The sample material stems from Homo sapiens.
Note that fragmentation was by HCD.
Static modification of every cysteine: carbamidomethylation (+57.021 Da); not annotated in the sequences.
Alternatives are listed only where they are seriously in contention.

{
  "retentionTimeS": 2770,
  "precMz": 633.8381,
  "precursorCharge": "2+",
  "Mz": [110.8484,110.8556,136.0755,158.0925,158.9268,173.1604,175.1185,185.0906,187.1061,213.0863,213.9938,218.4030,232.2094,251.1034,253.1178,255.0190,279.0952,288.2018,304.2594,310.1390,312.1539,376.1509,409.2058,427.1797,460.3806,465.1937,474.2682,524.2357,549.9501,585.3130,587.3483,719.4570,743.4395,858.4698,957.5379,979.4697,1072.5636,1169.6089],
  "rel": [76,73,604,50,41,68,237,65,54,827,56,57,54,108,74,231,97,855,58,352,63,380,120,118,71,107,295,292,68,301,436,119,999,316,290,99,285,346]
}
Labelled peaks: 158.09 (y1-NH3+); 175.12 (y1+); 185.09 (internal PD-CO); 213.09 (internal PD); 288.20 (y2+); 310.14 (b3+); 312.15 (internal PDV); 409.21 (b4+); 427.18 (internal PDVD); 474.27 (y4+); 524.24 (b5+); 585.31 (y11++); 587.35 (y5+); 743.44 (y7+); 858.47 (y8+); 957.54 (y9+); 979.47 (b10+); 1072.56 (y10+); 1169.61 (y11+)
Candidate: PPDVDGVIGEIR
Est. probability: 99%
Formula: C55H91N15O19
Monoisotopic mass: 1265.6616 Da
Precursor error: +0.1 ppm
Explained intensity: 73%
Bond coverage: 9 of 11
Protein: Myelin protein zero-like protein 2 (MPZL2, O60487)
Species: Homo sapiens
Observed mass: 1265.662 Da